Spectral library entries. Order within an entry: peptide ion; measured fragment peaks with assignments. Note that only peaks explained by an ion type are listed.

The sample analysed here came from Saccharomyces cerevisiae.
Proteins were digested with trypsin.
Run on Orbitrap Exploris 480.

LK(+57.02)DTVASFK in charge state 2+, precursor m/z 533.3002
'120.0807' '33' <F immonium>
'129.1022' '65' <y_1-H2O>
'130.0865' '24' <y_1-NH3>
'147.1128' '48' <y_1>
'276.1730' '4' <y_2-H2O>
'282.1814' '28' <b_2-NH3>
'294.1809' '33' <y_2>
'298.1403' '6' <internal-DTV-H2O>
'299.2090' '5' <b_2>
'316.1525' '6' <internal-DTV>
'363.2041' '8' <y_3-H2O>
'381.2123' '21' <y_3>
'414.2338' '8' <b_3>
'434.2393' '4' <y_4-H2O>
'452.2528' '17' <y_4>
'476.7594' '59' <y_8++>
'515.2824' '8' <b_4>
'551.3175' '8' <y_5>
'586.3560' '5' <a_5>
'614.3527' '5' <b_5>
'652.3680' '20' <y_6>
'685.3870' '9' <b_6>
'749.3832' '8' <y_7-H2O>
'754.4052' '6' <b_7-H2O>
'767.3936' '100' <y_7>
'772.4235' '8' <b_7>
'952.5039' '20' <y_8>
Certainty: 90%

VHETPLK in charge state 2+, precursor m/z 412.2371
'110.0712' '24' <H immonium>
'129.1021' '27' <y_1-H2O>
'130.0862' '25' <y_1-NH3>
'147.1127' '36' <y_1>
'183.1494' '4' <internal-PL-CO>
'209.1396' '12' <a_2>
'211.1441' '4' <internal-PL>
'237.1345' '33' <b_2>
'239.1159' '1' <internal-HE-CO>
'260.1969' '5' <y_2>
'267.1086' '11' <internal-HE>
'282.6447' '1' <b_5++>
'310.1393' '4' <internal-ETP-H2O>
'328.1492' '1' <internal-ETP>
'339.2392' '2' <y_3-H2O>
'350.1467' '2' <internal-HET-H2O>
'353.6988' '2' <y_6-H2O++>
'357.2497' '25' <y_3>
'362.7028' '100' <y_6++>
'366.1772' '11' <b_3>
'368.1559' '12' <internal-HET>
'403.2319' '1' <p-H2O++>
'440.2875' '2' <y_4-H2O>
'458.2985' '11' <y_4>
'465.2102' '1' <internal-HETP>
'467.2249' '22' <b_4>
'546.2702' '2' <b_5-H2O>
'564.2742' '2' <b_5>
'569.3277' '11' <y_5-H2O>
'587.3394' '26' <y_5>
'649.3688' '2' <a_6>
'659.3528' '2' <b_6-H2O>
'677.3645' '4' <b_6>
'706.3946' '2' <y_6-H2O>
'724.3976' '13' <y_6>
Certainty: 99%